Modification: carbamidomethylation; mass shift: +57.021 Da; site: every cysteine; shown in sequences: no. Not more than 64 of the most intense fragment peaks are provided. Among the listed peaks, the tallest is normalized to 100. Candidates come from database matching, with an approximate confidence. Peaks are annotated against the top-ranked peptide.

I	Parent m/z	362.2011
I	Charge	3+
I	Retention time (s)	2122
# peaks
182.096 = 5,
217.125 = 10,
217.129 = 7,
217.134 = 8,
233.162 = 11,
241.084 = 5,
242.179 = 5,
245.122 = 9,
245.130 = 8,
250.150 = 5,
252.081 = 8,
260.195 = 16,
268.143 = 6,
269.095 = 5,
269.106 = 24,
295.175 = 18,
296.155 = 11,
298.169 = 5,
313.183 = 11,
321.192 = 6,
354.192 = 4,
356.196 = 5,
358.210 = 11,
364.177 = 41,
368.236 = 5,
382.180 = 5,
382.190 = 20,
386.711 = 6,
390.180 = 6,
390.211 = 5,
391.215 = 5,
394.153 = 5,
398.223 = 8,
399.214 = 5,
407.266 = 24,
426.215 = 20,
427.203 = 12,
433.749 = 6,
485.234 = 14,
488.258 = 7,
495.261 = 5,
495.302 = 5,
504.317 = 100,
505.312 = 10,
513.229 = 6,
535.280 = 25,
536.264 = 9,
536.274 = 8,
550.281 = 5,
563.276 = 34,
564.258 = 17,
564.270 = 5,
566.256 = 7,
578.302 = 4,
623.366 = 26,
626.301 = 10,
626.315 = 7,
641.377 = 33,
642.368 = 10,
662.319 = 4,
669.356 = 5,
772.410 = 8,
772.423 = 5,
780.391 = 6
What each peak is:
internal LM-CO 217.134
internal LM 245.130
y2 260.195
internal MH 269.106
b3-H2O 295.175
b3 313.183
y5++ 321.192
precursor-H2O+++ 356.196
internal PFI 358.210
internal LMH 382.190
y6++ 386.711
y3 407.266
b4-H2O 426.215
b4-NH3 427.203
y4 504.317
internal MHPF 513.229
b5-H2O 563.276
b5-NH3 564.258
y5 641.377
y6 772.423
Match: QALMHPFIK
Est. probability: 99%
Explained intensity: 51%
Backbone bonds with an ion: 5 of 8
Source protein: Chromosome partition protein Smc (NEF87_002809, A0ABY6HSN6)
Protein positions: 264-272
Order not fixed by the main ion series: Q1-L3, I8-K9

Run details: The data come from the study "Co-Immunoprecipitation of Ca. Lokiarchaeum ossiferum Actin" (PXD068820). In terms of species, the sample is from Candidatus Lokiarchaeum ossiferum. Sample details: material: formaldehyde-crosslinked cell lysate; treatment: anti-Lokiactin antibody pull-down; extract: immunoprecipitation, on-bead digest. Proteins were subjected to digestion with trypsin. The mass spectrometer was timsTOF HT.